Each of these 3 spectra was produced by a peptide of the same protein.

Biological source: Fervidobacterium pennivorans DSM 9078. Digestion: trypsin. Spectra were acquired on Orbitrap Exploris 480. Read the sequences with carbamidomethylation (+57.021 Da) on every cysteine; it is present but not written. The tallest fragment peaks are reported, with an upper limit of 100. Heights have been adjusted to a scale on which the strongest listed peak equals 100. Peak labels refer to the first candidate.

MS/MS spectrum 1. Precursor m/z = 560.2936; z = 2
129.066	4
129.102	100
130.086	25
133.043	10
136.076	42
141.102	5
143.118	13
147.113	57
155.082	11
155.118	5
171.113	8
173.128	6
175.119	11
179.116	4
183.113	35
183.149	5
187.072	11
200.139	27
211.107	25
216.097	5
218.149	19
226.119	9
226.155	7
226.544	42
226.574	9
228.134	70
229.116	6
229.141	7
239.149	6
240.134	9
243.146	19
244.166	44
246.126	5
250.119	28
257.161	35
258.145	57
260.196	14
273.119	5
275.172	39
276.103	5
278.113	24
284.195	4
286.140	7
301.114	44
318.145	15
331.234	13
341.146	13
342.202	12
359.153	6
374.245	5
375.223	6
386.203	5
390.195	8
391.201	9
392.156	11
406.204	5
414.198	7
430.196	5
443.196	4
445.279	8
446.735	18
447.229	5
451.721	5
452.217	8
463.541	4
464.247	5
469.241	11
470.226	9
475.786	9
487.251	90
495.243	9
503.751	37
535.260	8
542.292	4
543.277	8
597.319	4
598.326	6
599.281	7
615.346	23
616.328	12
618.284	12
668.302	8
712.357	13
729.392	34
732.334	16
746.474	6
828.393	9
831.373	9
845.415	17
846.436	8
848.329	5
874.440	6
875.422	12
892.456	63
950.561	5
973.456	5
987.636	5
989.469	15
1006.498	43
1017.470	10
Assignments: 129.102 y1-H2O; 130.086 y1-NH3; 136.076 imm Y; 147.113 y1; 200.139 a2; 211.107 b2-NH3; 226.155 int. KP; 228.134 b2; 243.146 int. NK; 250.119 int. NY-CO; 257.161 y2-H2O; 258.145 y2-NH3; 275.172 y2; 278.113 int. NY; 341.146 int. PDQ; 390.195 y3; 391.201 b3; 392.156 int. NYN; 446.735 y7++; 469.241 y4-H2O; 470.226 y4-NH3; 487.251 y4; 495.243 y8-NH3++; 503.751 y8++; 598.326 y5-NH3; 615.346 y5; 712.357 y6-NH3; 729.392 y6; 828.393 b7-NH3; 845.415 b7; 874.440 y7-H2O; 875.422 y7-NH3; 892.456 y7; 989.469 y8-NH3; 1006.498 y8
Sequence: INYNKPDQK
Probability: 99%

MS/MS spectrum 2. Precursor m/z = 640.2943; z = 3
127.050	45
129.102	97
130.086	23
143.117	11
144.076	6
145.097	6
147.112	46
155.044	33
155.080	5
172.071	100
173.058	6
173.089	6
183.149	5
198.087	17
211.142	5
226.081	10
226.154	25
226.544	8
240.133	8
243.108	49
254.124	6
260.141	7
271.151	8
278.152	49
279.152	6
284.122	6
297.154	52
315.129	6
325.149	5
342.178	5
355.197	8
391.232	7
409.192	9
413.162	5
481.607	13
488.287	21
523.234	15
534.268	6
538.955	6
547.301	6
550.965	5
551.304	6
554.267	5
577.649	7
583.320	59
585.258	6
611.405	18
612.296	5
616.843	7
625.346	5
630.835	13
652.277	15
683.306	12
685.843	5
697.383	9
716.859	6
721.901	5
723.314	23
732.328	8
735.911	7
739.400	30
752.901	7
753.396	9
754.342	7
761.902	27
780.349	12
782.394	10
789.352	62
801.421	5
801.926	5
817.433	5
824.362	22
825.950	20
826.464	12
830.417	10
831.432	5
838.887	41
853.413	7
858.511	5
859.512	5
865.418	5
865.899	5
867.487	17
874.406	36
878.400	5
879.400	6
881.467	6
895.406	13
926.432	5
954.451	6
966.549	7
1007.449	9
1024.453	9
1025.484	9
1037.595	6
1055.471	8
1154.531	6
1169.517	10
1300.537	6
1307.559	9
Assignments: 129.102 y1-H2O; 130.086 y1-NH3; 144.076 a2; 147.112 y1; 155.044 b2-NH3; 155.080 int. PG; 172.071 b2; 226.081 b3-NH3; 243.108 b3; 260.141 y2-H2O; 271.151 int. NR; 278.152 y2; 284.122 int. PGE; 315.129 int. AEN; 325.149 b4-NH3; 342.178 b4; 409.192 y3; 413.162 int. PGEE; 523.234 y4; 652.277 y5; 723.314 y6; 732.328 y13++; 780.349 y14-H2O++; 789.352 y14++; 824.362 y7; 838.887 y15++; 865.899 y16-NH3++; 874.406 y16++; 878.400 b9-NH3; 879.400 b9-NH3 iso1; 895.406 y8; 1007.449 b10-NH3; 1307.559 y12
Sequence: GNAVNRPGEEATAENMMK
Probability: 99%

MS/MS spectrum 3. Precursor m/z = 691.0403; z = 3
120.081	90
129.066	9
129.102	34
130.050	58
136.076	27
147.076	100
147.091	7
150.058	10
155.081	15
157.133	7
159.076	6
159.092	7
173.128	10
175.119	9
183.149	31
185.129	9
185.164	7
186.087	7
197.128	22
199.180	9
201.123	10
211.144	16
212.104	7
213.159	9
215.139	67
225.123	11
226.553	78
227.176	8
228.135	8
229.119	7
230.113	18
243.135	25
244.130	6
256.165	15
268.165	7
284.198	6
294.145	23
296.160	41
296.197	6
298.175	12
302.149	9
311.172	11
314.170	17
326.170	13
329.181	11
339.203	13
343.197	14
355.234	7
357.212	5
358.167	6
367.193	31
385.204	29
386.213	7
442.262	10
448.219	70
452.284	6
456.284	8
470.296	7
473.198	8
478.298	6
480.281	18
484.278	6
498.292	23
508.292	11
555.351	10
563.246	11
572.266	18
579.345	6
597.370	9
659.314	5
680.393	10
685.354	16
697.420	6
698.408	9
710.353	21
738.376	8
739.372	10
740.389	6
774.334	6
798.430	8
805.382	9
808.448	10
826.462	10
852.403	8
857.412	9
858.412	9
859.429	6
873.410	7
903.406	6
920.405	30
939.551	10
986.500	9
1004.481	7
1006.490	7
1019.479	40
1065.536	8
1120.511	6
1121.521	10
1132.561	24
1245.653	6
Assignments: 120.081 imm F; 129.066 y1-H2O; 130.050 y1-NH3; 147.076 y1; 155.081 int. PG; 157.133 int. IA-CO; 173.128 int. VT-CO; 185.129 int. IA; 185.164 int. IV-CO; 199.180 int. II-CO; 201.123 int. VT; 212.104 int. TQ-H2O; 213.159 int. IV; 215.139 a2; 225.123 b2-H2O; 227.176 int. II; 230.113 int. TQ; 243.135 b2; 244.130 int. DK; 256.165 int. IAA; 284.198 int. AIV; 294.145 y2; 296.160 b3-H2O; 302.149 int. PGF; 311.172 int. VTQ-H2O; 314.170 b3; 329.181 int. VTQ; 343.197 int. TQI; 355.234 int. QII; 357.212 a4; 367.193 b4-H2O; 385.204 b4; 448.219 y4; 456.284 int. TQII; 470.296 a5; 473.198 int. DKND; 480.281 b5-H2O; 498.292 b5; 563.246 y5; 579.345 b6-H2O; 680.393 b7-H2O; 698.408 b7; 805.382 y7; 808.448 b8-H2O; 826.462 b8; 920.405 y8; 939.551 b9; 1019.479 y9; 1132.561 y10; 1245.653 y11
Sequence: EIAAIVTQIIVDKNDPGFQ
Probability: 99%

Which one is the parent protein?
Carbamate kinase (Ferpe_2062, H9UF15).

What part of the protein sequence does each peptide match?
GNAVNRPGEEATAENMMK (11-28), EIAAIVTQIIVDKNDPGFQ (106-124), INYNKPDQK (239-247).

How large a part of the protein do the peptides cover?
In residues: 46 of 311, or 15%.